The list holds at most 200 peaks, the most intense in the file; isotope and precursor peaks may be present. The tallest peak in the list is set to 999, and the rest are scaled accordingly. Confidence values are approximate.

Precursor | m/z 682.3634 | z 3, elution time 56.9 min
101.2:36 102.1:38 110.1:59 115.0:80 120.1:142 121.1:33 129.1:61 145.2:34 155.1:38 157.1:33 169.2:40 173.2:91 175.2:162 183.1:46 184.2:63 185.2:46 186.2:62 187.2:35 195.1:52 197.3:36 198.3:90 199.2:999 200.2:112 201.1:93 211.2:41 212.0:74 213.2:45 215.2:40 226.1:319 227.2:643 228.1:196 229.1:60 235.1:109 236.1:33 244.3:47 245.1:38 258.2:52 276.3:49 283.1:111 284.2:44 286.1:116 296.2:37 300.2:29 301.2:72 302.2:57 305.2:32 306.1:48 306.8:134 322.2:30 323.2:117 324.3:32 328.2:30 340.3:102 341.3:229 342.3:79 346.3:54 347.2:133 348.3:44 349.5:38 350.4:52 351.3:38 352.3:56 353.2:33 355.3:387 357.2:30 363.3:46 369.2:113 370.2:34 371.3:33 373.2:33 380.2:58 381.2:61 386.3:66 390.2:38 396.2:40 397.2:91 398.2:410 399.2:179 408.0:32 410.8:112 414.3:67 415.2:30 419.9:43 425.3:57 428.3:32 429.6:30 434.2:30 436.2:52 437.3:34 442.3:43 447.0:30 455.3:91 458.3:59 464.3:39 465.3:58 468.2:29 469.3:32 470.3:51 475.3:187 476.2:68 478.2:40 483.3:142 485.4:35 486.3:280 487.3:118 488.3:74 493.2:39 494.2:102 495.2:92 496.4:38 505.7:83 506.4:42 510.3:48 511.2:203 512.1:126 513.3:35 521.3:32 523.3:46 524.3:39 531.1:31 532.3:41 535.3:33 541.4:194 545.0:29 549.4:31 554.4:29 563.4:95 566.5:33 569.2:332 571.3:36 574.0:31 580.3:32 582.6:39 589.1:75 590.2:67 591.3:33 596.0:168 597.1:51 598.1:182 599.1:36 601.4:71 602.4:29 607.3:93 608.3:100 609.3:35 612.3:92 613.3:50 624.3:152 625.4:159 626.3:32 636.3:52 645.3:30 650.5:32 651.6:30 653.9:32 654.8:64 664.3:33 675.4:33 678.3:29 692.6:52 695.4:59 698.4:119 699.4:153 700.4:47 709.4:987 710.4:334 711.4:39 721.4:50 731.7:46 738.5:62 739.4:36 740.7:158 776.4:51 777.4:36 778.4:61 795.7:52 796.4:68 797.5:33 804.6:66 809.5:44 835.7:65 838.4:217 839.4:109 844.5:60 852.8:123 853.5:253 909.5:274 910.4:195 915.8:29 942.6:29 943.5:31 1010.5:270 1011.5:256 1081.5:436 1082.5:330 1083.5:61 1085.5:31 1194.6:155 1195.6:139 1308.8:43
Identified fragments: 175.2 is y1, 276.3 is y2, 347.2 is y3, 475.3 is y4, 612.3 is y5, 306.8 is y5++, 709.4 is y6, 355.3 is y6++, 838.4 is y7, 909.5 is y8, 455.3 is y8++, 1010.5 is y9, 505.7 is y9++, 1081.5 is y10, 541.4 is y10++, 1194.6 is y11, 598.1 is y11++, 740.7 is y14++, 494.2 is y14+++, 852.8 is y16++, 227.2 is b2, 341.3 is b3, 738.5 is b7, 483.3 is b9++, 323.2 is b3-H2O, 199.2 is a2, 569.2 is y16+++ or b11++, 110.1 is H immonium, 476.2 is y4 iso1, 710.4 is y6 iso1, 739.4 is b7 iso1, 839.4 is y7 iso1, 910.4 is y8 iso1, 1082.5 is y10 iso1, 1195.6 is y11 iso1
Match: IINPQGDIIATAEPHQATR (near certain)
Calculated mass: 2044.0702 Da
Mass error: -0.9 ppm
Share of listed intensity explained: 44%
Bond coverage: 15 of 18
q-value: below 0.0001
Precursor neutral mass: 2044.068 Da
Order not fixed by the main ion series: P4-Q5, G6-D7

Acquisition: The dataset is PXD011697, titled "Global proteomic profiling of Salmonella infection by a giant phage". Protein cleavage by trypsin. Measurements were performed with Orbitrap Fusion Lumos as the instrument. The fragment scans are low resolution (about ±0.5 m/z).